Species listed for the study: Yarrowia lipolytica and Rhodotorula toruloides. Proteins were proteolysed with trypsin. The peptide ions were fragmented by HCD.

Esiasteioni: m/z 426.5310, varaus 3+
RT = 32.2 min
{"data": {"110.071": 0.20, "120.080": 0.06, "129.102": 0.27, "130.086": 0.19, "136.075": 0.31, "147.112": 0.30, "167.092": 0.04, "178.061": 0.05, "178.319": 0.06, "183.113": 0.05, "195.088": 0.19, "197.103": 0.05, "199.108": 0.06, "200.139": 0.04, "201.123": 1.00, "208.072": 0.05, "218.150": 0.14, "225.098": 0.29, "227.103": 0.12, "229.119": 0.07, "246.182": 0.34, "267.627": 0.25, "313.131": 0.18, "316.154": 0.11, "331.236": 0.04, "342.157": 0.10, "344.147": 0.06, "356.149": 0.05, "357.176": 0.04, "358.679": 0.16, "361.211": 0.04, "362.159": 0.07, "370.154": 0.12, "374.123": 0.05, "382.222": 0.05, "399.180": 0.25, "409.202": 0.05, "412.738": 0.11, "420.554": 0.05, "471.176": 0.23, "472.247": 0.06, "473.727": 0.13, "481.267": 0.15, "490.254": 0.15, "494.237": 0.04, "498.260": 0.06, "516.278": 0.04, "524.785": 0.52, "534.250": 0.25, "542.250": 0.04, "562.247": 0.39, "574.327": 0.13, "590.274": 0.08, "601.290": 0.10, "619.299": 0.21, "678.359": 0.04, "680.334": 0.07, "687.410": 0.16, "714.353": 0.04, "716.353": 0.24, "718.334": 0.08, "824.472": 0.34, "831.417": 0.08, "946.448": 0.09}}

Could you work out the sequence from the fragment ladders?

Precursor record: m/z 426.5310 | charge 3+ | neutral mass 1276.571 Da.

y ladder from the C-terminus, baseline water + proton = 19.018:
y1 147.112: +128.094 = K
y2 246.182: +99.070 = V
y3 361.211: +115.029 = D
y4 490.254: +129.043 = E
y5 619.299: +129.045 = E
y6 716.353: +97.054 = P
End of the y ladder to MH+: 561.23 = a gap (residues unknown)

b series from the N-terminal end, starting value H+ (1.007):
b2 195.088: +194.081 = a gap, perhaps G + H
b3 342.157: +147.069 = F
b4 399.180: +57.023 = G
b5 562.247: +163.067 = Y

The steps fix <194.081>FGYPEEDVK, where a mass stands for residues that they leave open.

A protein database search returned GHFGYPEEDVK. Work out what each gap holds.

194.081: GH, 194.080 by calculation
The peptide's calculated mass is 1276.572 Da.

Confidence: confident
Ion assignments:
y1: 147.11
y2: 246.18
y3: 361.21
y4: 490.25
y5: 619.30
y6: 716.35
y6 2+: 358.68
y9 2+: 542.25
b2: 195.09
b3: 342.16
b4: 399.18
b5: 562.25
y1-H2O: 129.10
y1-NH3: 130.09
y4-H2O: 472.25
y5-H2O: 601.29
a2: 167.09
a5: 534.25
internal EDV: 344.15
internal PEE: 356.15
internal EED: 374.12
internal PEED: 471.18
imm H: 110.07
imm F: 120.08
imm Y: 136.08
Likely also present: DLSHHLNEIAK (3+), giving y2 218.15, b2 229.12, b3 316.15, y3 331.24, y5 574.33, b5 590.27, y6 687.41, y7 824.47, b8 946.45